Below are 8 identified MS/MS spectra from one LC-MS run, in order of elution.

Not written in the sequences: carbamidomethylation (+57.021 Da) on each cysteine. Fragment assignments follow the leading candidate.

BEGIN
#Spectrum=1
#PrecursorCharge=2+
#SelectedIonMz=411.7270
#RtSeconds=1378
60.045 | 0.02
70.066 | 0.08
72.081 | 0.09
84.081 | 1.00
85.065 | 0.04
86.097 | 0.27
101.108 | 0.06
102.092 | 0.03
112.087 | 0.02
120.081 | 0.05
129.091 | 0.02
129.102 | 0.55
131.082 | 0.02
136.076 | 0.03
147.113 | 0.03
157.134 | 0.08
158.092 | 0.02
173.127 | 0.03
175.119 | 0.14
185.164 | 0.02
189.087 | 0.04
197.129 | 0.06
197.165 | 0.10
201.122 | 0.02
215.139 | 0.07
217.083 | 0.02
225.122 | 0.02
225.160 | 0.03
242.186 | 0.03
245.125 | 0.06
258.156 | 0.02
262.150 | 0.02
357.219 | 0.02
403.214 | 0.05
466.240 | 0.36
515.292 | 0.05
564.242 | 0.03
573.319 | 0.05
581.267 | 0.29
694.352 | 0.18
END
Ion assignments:
175.119  y1
262.150  y2
466.240  y4
581.267  y5
694.352  y6
242.186  b2
158.092  y1-NH3
245.125  y2-NH3
564.242  y5-NH3
225.160  b2-NH3
101.108  a1
403.214  prec-NH3^2+
60.045  Imm-S
84.081  Imm-K-NH3
86.097  Imm-L/I
112.087  Imm-R-NH3
120.081  Imm-F
Interpretation: KLDGFSR
ID confidence: secure, 99%
Mass error: -0.1 ppm; Observed mass: 821.439 Da

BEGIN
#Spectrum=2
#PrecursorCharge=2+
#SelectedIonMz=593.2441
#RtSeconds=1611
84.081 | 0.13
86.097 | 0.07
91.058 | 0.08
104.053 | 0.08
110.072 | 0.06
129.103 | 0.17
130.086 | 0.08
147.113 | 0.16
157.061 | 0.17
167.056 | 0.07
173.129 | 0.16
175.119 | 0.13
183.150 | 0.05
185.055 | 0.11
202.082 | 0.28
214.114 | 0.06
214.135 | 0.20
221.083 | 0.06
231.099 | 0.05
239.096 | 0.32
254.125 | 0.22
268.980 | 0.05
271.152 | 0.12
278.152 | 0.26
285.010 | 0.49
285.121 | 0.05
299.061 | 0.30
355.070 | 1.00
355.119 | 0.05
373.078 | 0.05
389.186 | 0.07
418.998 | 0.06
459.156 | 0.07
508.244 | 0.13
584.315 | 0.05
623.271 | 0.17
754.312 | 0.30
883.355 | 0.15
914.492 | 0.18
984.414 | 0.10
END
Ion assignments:
147.113  y1
278.152  y2
508.244  y4
623.271  y5
754.312  y6
883.355  y7
202.082  b2
129.103  y1-H2O
130.086  y1-NH3
389.186  y3-H2O
185.055  b2-NH3
285.121  b3-H2O
84.081  Imm-K-NH3
104.053  Imm-M
Interpretation: SNTEMDTEMK
ID confidence: secure, 99%
Mass error: +4.0 ppm; Observed mass: 1184.474 Da

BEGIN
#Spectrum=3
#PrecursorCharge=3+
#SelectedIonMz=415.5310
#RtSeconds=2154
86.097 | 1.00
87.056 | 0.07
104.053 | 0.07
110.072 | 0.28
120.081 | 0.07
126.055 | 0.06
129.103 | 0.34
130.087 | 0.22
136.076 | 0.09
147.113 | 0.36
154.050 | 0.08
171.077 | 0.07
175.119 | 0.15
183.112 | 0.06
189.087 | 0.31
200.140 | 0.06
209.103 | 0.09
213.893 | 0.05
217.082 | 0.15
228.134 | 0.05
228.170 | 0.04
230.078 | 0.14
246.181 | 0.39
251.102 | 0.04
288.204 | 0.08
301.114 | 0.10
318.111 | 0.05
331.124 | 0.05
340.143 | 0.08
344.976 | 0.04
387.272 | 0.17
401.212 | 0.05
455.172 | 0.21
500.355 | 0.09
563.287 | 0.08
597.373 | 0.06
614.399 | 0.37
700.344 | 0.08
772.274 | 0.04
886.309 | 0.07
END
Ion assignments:
147.113  y1
246.181  y2
563.287  y5
700.344  y6
228.134  b2
129.103  y1-H2O
130.087  y1-NH3
228.170  y2-H2O
200.140  a2
209.103  HA internal
230.078  ND internal
301.114  NDA internal
318.111  DAM internal
340.143  AMH internal
455.172  DAMH internal
86.097  Imm-L/I
87.056  Imm-N
104.053  Imm-M
110.072  Imm-H
Interpretation: INDAMHAMDVK
ID confidence: secure, 99%
Mass error: +1.8 ppm; Observed mass: 1243.571 Da

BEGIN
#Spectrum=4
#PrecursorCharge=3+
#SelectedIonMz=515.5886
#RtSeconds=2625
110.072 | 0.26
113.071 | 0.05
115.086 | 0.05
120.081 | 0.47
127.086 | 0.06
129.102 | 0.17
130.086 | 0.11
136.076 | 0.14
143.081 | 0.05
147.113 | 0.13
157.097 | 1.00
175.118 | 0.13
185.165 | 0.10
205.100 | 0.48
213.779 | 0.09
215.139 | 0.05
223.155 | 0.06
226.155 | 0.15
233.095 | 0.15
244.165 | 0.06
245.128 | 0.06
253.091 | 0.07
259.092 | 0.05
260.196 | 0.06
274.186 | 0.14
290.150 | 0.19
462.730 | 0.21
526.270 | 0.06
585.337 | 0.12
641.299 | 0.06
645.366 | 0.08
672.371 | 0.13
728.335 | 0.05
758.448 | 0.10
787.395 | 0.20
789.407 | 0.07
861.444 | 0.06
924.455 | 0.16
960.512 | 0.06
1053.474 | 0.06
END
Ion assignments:
147.113  y1
260.196  y2
585.337  y5
672.371  y6
787.395  y7
924.455  y8
462.730  y8^2+
233.095  b2
129.102  y1-H2O
130.086  y1-NH3
205.100  a2
115.086  AA-CO internal
143.081  AA internal
253.091  HD internal
290.150  AAF internal
110.072  Imm-H
120.081  Imm-F
Interpretation: TMAAFVHDSPNNLK
ID confidence: secure, 99%
Mass error: -0.9 ppm; Observed mass: 1543.744 Da

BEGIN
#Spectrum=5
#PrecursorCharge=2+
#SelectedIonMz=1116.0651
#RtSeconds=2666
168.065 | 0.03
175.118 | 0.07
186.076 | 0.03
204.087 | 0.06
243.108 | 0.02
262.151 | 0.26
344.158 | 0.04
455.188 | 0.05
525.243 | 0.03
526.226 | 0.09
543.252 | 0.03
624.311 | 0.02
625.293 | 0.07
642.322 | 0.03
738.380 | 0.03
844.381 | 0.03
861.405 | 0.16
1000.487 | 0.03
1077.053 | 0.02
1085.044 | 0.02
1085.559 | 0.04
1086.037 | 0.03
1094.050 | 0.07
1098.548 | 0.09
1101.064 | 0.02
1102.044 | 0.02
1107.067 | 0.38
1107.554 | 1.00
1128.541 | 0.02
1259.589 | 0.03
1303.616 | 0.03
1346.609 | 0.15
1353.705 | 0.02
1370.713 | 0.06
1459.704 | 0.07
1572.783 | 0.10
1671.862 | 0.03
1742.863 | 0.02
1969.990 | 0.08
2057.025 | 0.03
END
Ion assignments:
175.118  y1
262.151  y2
861.405  y8
344.158  b3
543.252  b5
642.322  b6
1370.713  b12
1969.990  b18
2057.025  b19
844.381  y8-NH3
1000.487  y9-NH3
1128.541  y10-NH3
1259.589  y11-NH3
1346.609  y12-NH3
1459.704  y13-NH3
1572.783  y14-NH3
1671.862  y15-NH3
1742.863  y16-NH3
455.188  b4-NH3
525.243  b5-H2O
526.226  b5-NH3
624.311  b6-H2O
625.293  b6-NH3
738.380  b7-NH3
1353.705  b12-NH3
1107.067  prec-H2O^2+
1107.554  prec-NH3^2+
243.108  NQ internal
Interpretation: QTNQAVLISMQRPGSQTESR
ID confidence: probable, 90%
Mass error: +1.4 ppm; Observed mass: 2230.116 Da

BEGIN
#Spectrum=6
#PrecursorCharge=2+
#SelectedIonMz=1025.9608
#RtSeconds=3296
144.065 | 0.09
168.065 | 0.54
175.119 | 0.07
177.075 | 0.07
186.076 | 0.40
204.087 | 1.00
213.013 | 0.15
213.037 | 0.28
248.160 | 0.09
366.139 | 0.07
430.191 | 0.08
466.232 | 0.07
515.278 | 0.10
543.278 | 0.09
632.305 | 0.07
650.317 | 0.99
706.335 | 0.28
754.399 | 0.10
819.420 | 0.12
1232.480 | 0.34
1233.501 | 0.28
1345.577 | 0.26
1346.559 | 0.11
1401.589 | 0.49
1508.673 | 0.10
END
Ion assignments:
248.160  y2
466.232  y4
650.317  y6
1232.480  y11
1345.577  y12
430.191  b4
543.278  b5
706.335  b6
819.420  b7
1401.589  b12
632.305  y6-H2O
515.278  a5
Interpretation: KGDELYLGYCSDPSSMTK
ID confidence: probable, 90%
Mass error: +2.3 ppm; Observed mass: 2049.907 Da

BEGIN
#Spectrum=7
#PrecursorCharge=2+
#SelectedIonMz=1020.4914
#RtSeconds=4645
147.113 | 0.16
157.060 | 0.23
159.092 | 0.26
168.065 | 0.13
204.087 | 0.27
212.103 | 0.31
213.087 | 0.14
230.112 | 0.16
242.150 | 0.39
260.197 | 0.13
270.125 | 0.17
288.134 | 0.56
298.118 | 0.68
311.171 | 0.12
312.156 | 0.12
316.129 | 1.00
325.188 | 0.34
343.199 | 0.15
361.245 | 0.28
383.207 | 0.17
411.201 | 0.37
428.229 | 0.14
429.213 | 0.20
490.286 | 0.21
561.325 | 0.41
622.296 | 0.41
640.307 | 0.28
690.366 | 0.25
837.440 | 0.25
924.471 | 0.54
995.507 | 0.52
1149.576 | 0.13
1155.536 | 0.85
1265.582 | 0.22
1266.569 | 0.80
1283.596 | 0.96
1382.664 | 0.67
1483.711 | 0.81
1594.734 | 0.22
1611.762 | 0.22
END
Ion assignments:
147.113  y1
260.197  y2
361.245  y3
490.286  y4
561.325  y5
690.366  y6
837.440  y7
924.471  y8
995.507  y9
1155.536  y10
1283.596  y11
1382.664  y12
1483.711  y13
1611.762  y14
316.129  b2
429.213  b3
1265.582  y11-H2O
1266.569  y11-NH3
1594.734  y14-NH3
298.118  b2-H2O
411.201  b3-H2O
640.307  b5-H2O
288.134  a2
212.103  QT-H2O internal
230.112  QT internal
242.150  LQ internal
325.188  LQT-H2O internal
343.199  LQT internal
428.229  WLQ internal
159.092  Imm-W
Interpretation: EWLQTVQCASFEAETIK
ID confidence: secure, 99%
Mass error: +0.6 ppm; Observed mass: 2038.968 Da

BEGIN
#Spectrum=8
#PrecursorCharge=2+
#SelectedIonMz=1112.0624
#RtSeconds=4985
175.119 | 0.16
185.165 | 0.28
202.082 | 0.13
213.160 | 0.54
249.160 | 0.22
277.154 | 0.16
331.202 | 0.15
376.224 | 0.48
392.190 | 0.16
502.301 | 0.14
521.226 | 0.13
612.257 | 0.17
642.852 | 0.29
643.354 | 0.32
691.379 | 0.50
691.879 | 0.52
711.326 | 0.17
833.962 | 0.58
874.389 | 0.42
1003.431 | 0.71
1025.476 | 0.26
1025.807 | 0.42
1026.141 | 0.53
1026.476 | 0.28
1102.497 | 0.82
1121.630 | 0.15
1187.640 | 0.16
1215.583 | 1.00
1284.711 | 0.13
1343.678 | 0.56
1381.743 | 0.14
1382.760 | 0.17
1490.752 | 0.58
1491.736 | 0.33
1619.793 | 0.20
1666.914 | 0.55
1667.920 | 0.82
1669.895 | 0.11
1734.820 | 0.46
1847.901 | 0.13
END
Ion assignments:
175.119  y1
612.257  y4
711.326  y5
874.389  y6
1003.431  y7
1102.497  y8
1215.583  y9
1343.678  y10
1490.752  y11
1619.793  y12
1734.820  y13
1847.901  y14
213.160  b2
376.224  b3
1121.630  b9
185.165  a2
249.160  LY-CO internal
277.154  LY internal
521.226  YIDE internal
Interpretation: VLYIDEFKLVEYVCNYR
ID confidence: secure, 99%
Mass error: +0.9 ppm; Observed mass: 2222.110 Da

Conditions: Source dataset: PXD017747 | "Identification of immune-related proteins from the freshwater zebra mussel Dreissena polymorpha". Sample species: Dreissena polymorpha. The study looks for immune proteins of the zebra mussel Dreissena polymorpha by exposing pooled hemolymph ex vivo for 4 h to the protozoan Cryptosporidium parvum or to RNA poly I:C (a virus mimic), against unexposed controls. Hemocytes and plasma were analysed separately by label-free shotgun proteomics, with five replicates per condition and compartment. For digestion, trypsin was used. Source instrument: Q Exactive HF.